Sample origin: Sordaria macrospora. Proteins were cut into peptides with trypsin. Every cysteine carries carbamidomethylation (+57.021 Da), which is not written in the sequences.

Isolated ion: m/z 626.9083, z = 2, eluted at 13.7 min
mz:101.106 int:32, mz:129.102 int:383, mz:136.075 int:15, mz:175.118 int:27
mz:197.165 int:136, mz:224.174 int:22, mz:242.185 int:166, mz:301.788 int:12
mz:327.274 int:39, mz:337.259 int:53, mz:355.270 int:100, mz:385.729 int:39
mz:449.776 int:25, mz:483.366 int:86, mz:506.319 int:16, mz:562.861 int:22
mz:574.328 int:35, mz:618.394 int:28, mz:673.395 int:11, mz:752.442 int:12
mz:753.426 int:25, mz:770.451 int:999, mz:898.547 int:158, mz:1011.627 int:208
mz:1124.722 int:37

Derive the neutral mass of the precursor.
1251.802 Da. Working: subtract the proton mass 1.00728 from the m/z, then multiply by 2.

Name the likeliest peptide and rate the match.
{"KILKPVGLTQR": "99%"}

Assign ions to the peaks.
y1 175.12, y5 574.33, y6 673.40, y7 770.45, y7^2 385.73, y8 898.55, y8^2 449.78, y9 1011.63, y9^2 506.32, y10 1124.72, y10^2 562.86, b2 242.19, b3 355.27, b4 483.37, y7-H2O 752.44, y7-NH3 753.43, b2-H2O 224.17, b3-H2O 337.26, a1 101.11, a3 327.27, precursor-NH3^2 618.39

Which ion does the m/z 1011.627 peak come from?
Ion: y9. m/z: 1011.627. Corresponds to the last 9 residues (LKPVGLTQR), charge 1+.